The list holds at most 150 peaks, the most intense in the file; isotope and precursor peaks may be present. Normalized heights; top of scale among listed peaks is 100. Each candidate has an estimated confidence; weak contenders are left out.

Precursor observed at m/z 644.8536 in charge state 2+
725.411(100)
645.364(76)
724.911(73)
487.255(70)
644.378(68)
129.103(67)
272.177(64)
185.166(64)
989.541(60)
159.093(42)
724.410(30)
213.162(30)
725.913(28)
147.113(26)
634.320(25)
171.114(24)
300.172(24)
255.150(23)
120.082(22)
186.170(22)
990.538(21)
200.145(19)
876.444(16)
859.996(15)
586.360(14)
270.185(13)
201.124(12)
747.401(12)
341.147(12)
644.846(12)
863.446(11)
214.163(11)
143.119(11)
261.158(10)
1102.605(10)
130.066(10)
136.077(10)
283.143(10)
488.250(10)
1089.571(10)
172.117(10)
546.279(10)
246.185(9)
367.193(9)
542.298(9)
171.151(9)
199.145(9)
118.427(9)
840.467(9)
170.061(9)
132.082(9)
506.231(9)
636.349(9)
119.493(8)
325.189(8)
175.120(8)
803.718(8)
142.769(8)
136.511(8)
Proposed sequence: WLLEIFPENK
P(correct): 99%
Alternatives: none
Mods: none
Calculated mass: 1287.6863 Da
Cleavages seen: 8 of 9
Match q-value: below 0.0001
Order not shown by the fragments: P7-E8
Fragment assignments: 120.082 immonium F, 129.103 y1-H2O, 147.113 y1, 159.093 immonium W, 261.158 y2, 272.177 a2, 300.172 b2, 341.147 int. PEN, 487.255 y4, 542.298 b4, 634.320 y5, 636.349 prec-NH3++, 747.401 y6, 876.444 y7, 989.541 y8, 990.538 y8 isotope, 1102.605 y9

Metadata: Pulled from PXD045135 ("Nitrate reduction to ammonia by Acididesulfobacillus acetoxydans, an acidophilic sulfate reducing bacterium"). The origin of the sample is Acididesulfobacillus acetoxydans. Experimental condition: strain: DSM 29876; material: cells; medium: anoxic basal medium with glycerol and yeast extract; time: mid-exponential phase; treatment: nitrate as electron acceptor (20 mM nitrate). The proteins had been digested by trypsin. The mass spectrometer used was Orbitrap Exploris 480, with HCD as the fragmentation method.